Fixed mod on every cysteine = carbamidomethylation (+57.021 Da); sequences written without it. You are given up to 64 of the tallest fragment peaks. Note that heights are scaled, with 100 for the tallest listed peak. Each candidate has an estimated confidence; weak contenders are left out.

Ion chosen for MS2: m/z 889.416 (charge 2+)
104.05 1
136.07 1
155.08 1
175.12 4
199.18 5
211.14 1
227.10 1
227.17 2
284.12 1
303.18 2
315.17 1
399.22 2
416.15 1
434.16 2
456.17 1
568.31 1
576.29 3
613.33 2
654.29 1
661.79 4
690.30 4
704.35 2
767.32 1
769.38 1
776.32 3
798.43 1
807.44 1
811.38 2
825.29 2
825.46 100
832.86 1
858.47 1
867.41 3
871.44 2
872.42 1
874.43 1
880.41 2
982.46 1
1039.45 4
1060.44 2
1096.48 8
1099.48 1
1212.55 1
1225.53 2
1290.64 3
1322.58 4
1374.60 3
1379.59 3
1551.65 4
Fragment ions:
175.12	y(1) +R
303.18	y(2) +Q
576.29	y(4) +CL
704.35	y(5) +Q
867.41	y(6) +Y
1039.45	y(8) +GD
1096.48	y(9) +G
1225.53	y(10) +E
1322.58	y(11) +P
661.79	y(11)++
1379.59	y(12) +G
690.30	y(12)++
1551.65	y(14) +GD
776.32	y(14)++
832.86	y(15)++ +L
227.17	b(2) +LL
399.22	b(4) +GD
767.32	y(14)-H2O++
199.18	a(2)
880.41	parent-H2O++
284.12	int(GPE)
456.17	int(PEGGD)
136.07	imm Y
Suggested sequence: LLGDGPEGGDYQCLQR [0.99]
Modifications: only the fixed ones; Elemental formula: C74H116N22O27S; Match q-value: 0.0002; Measured neutral mass: 1776.817 Da; Order not fixed by the main ion series: G3-D4, G9-D10, C13-L14

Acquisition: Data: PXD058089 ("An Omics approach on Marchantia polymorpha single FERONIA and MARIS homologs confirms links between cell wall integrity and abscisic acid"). Sample source (organism): Marchantia polymorpha. Peptides were generated by digestion with trypsin. Recorded with HCD fragmentation (instrument: Q Exactive Plus).